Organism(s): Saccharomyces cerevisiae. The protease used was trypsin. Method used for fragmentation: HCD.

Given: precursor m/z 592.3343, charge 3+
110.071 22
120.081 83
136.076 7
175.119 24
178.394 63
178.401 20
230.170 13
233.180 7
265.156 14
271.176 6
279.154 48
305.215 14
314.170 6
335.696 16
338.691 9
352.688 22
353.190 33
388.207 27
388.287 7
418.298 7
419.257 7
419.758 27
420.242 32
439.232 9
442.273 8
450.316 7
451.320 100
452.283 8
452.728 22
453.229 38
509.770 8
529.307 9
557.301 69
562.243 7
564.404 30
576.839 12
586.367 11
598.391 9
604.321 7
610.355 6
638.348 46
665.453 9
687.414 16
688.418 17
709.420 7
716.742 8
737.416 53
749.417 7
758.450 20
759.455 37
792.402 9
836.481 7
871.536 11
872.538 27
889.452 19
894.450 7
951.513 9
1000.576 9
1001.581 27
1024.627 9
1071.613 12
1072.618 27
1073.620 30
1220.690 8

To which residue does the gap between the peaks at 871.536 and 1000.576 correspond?
Between the peaks lies a gap of 129.040, matching glutamate (E), for which the residue mass is 129.043.

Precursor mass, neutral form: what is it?
Using (m/z − 1.00728) × 3, the mass is 1773.981 Da.

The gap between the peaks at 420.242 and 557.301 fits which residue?
A difference of 137.059 is observed; it matches histidine (H), residue mass 137.059.

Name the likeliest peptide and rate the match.
[+304.2071]-DHFAELATNAILR 0.90

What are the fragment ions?
- 175.119: y1
- 586.367: y5
- 687.414: y6
- 758.450: y7
- 871.536: y8
- 1000.576: y9
- 1071.613: y10
- 420.242: b1
- 557.301: b2
- 279.154: b2^2
- 352.688: b3^2
- 388.207: b4^2
- 452.728: b5^2
- 271.176: y2-NH3
- 335.696: y6-NH3^2
- 529.307: a2
- 314.170: int. AEL
- 110.071: imm. H
- 120.081: imm. F
- 305.215: whole tag

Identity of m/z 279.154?
At m/z 279.154: b2^2, corresponding to the first 2 residues (DH), charge 2+.

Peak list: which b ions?
b1, b2, b3, b4 and b5.

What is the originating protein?
T-complex protein 1 subunit beta (CCT2, P39076), residues 171 to 183.